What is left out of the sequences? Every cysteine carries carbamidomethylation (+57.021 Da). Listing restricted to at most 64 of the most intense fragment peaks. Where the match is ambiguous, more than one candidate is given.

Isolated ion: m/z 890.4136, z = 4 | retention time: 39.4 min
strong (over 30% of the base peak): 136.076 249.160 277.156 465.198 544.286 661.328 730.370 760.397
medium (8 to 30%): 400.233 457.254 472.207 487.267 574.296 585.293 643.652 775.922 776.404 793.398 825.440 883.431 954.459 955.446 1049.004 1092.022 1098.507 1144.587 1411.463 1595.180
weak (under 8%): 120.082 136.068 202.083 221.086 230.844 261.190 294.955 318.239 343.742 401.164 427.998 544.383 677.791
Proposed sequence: IYSDKEFAGSYNSSDDEVYSRPSSLVSSSPQR selected as M+1, probability 0.60 or IYSDKEFAGSYN(deam)SSDDEVYSRPSSLVSSSPQR, probability 0.30
Source protein: TBC1 domain family member 9 (TBC1D9, Q6ZT07); Location: 406-437
Peak identities (first sequence):
249.160 a2
661.328 y6
136.076 Y immonium
760.397 y7
277.156 b2
954.459 b8
1098.507 b10
574.296 y5
1144.587 y11
400.233 y3
1092.022 y20++
883.431 b7
487.267 y4
825.440 y15++
202.083 internal NS
120.082 F immonium

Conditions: Sample source (organism): Homo sapiens. Peptides were generated by digestion with trypsin. The technique used to fragment the peptides was HCD.